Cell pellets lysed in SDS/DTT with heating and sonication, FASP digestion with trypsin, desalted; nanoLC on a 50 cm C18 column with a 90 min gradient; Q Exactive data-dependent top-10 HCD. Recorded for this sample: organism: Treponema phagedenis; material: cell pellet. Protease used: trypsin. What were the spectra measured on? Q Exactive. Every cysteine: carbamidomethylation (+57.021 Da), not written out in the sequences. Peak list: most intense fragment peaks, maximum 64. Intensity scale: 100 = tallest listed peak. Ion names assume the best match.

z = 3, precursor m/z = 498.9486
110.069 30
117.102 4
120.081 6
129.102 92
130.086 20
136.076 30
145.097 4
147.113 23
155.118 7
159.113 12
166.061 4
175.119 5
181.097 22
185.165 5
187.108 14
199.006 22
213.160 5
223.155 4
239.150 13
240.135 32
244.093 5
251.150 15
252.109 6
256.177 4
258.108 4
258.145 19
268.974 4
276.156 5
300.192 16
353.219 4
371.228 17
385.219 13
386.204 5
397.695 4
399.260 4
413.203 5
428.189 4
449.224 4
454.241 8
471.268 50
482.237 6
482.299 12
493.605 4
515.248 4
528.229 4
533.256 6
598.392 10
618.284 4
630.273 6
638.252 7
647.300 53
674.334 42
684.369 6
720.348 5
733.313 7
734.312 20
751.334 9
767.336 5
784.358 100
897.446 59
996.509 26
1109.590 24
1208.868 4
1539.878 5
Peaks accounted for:
* 784.36 = y6
* 129.10 = y1-H2O
* 897.45 = y7
* 647.30 = y5
* 996.51 = y8
* 1109.59 = y9
* 147.11 = y1
* 130.09 = y1-NH3
* 258.15 = y2-H2O
* 371.23 = int(ASVL)
* 300.19 = int(SVL)
* 251.15 = int(LH)
* 187.11 = int(SV)
* 482.30 = b5-NH3
* 159.11 = int(SV-CO)
* 598.39 = b6
* 630.27 = y5-NH3
* 533.26 = y4
* 252.11 = int(HN)
* 276.16 = y2
* 185.17 = int(VL-CO)
* 213.16 = int(VL)
* 767.34 = y6-NH3
* 244.09 = int(NE)
* 386.20 = y3-H2O
* 449.22 = y7(2+)
* 515.25 = y4-H2O
* 399.26 = int(SVLV)
* 258.11 = int(EQ)
* 223.16 = int(LH-CO)
Interpretation: KASVLVLHNEQEK, 99%
Modified residues: none
Theoretical neutral mass: 1493.8202 Da
Precursor error: +2.5 ppm
Intensity explained: 59%
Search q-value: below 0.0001
Neutral mass: 1493.824 Da